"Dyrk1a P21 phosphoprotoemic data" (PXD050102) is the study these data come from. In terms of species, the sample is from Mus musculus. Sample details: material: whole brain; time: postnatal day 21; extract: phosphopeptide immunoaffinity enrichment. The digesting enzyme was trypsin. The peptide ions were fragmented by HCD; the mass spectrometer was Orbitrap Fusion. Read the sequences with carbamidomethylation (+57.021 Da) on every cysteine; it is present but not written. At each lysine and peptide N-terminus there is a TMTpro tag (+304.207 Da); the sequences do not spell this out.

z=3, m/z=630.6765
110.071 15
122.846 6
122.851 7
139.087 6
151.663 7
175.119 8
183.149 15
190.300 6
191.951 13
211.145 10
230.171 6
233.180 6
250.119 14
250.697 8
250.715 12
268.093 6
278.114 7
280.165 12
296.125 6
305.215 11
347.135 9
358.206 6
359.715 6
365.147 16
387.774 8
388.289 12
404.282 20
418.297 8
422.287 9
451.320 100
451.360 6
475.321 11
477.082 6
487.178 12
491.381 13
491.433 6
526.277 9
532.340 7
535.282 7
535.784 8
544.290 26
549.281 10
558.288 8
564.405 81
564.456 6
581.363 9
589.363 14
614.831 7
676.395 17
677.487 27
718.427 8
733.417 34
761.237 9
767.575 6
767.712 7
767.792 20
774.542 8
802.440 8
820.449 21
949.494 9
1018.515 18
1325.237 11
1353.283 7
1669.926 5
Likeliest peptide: VAGGSGSES[Phospho]PLLK (0.99)
Error: -4.2 ppm | Intensity explained: 51% | Bond coverage: 12 of 12 | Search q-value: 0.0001 | From protein: Phosphatidylserine synthase 2 (Ptdss2, Q9Z1X2) | Protein positions: 8-20 | Taxon: Mus musculus | Neutral mass: 1889.008 Da
Ion assignments: 451.320 = y1 +K; 564.405 = y2 +L; 677.487 = y3 +L; 774.542 = y4 +P; 387.774 = y4^2+; 404.282 = b1 +V; 475.321 = b2 +A; 532.340 = b3 +G; 589.363 = b4 +G; 676.395 = b5 +S; 733.417 = b6 +G; 820.449 = b7 +S; 949.494 = b8 +E; 422.287 = y5-H3PO4^2+; 802.440 = b7-H2O; 1018.515 = b9-H3PO4; 183.149 = internal PL-CO; 211.145 = internal PL; 305.215 = tag ion